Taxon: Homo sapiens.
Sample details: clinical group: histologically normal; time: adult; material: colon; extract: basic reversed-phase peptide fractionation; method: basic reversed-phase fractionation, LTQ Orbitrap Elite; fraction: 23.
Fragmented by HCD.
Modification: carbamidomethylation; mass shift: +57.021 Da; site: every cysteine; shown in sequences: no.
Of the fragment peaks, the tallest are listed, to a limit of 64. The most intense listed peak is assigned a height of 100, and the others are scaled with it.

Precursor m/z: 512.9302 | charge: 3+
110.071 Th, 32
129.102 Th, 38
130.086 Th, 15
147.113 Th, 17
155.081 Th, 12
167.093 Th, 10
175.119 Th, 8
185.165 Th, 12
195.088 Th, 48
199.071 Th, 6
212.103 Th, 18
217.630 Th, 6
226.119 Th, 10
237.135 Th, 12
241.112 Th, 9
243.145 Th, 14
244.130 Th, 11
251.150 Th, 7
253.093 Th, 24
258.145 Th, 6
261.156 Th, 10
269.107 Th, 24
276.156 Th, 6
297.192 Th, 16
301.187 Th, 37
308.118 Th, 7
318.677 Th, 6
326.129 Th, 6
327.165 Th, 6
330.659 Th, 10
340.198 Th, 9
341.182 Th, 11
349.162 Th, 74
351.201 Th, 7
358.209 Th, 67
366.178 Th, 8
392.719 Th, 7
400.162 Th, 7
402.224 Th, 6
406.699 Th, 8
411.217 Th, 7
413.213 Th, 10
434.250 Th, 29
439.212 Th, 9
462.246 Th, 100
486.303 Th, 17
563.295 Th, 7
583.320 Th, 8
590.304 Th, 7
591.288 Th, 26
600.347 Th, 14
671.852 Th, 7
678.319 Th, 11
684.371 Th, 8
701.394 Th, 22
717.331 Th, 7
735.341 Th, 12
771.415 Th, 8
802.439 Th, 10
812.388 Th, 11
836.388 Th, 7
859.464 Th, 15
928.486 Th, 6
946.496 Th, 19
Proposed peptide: HGPGIQ(deam)SGTTNKPNK - 99%
Mods: deamidation on Q6
Elemental formula: C64H105N21O23
Calculated mass: 1535.7692 Da
Mass error: -0.3 ppm
Intensity explained: 72%
Bonds covered: 12 of 14
Species: Homo sapiens
Labelled peaks:
mz,ion
110.071,immonium H
129.102,y1-H2O
130.086,y1-NH3
147.113,y1
155.081,GP internal
167.093,a2
195.088,b2
212.103,PN internal
243.145,y2-H2O
244.130,y2-NH3
261.156,y2
330.659,b7-H2O^2+
340.198,y3-H2O
341.182,y3-NH3
349.162,b4
351.201,y6^2+
358.209,y3
392.719,y7-H2O^2+
434.250,a5
462.246,b5
486.303,y4
563.295,a6
583.320,y5-NH3
591.288,b6
600.347,y5
671.852,y13^2+
678.319,b7
684.371,y6-NH3
701.394,y6
717.331,b8-H2O
735.341,b8
802.439,y7
836.388,b9
859.464,y8
928.486,y9-H2O
946.496,y9